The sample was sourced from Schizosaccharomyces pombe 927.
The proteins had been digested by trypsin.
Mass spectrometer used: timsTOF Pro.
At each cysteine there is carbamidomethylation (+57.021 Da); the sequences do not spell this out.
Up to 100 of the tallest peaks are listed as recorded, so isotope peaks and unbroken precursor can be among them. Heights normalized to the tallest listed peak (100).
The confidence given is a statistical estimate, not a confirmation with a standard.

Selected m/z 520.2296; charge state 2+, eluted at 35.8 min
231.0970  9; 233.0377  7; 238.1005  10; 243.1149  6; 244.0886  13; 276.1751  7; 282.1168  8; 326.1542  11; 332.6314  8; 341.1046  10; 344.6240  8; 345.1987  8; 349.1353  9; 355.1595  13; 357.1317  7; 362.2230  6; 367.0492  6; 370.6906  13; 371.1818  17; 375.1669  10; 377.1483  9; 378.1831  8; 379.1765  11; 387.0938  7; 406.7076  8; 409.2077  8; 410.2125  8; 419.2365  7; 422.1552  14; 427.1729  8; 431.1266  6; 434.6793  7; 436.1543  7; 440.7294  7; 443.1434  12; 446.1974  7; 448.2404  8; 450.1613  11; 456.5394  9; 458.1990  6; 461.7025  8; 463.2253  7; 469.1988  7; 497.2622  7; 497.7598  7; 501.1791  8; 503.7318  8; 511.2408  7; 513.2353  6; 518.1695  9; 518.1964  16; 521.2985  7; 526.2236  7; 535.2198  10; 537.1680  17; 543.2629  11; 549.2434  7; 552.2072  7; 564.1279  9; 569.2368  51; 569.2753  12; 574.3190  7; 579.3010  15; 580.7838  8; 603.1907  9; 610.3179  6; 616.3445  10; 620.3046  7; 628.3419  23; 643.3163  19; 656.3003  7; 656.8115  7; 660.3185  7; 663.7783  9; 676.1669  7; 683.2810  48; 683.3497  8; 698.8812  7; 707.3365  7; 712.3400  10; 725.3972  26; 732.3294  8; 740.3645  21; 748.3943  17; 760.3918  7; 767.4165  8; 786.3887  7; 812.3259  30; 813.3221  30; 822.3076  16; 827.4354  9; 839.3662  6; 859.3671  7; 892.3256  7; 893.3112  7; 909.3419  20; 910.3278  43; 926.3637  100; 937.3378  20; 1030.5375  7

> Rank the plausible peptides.
INENCFDK, 99%

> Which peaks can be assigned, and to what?
y3 409.2077
internal-NENC 518.1695
y4-NH3 552.2072
y4 569.2368
y5 683.2810
y6 812.3259
y6 iso1 813.3221
y7-NH3 909.3419
y7 926.3637

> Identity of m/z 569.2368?
The peak at m/z 569.2368 is the ion y4, which here means the last 4 residues (CFDK), charge 1+.

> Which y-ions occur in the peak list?
y3, y4, y5, y6 and y7.

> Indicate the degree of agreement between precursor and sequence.
The calculated m/z equals 520.2293; accordingly, the error equals +0.6 ppm.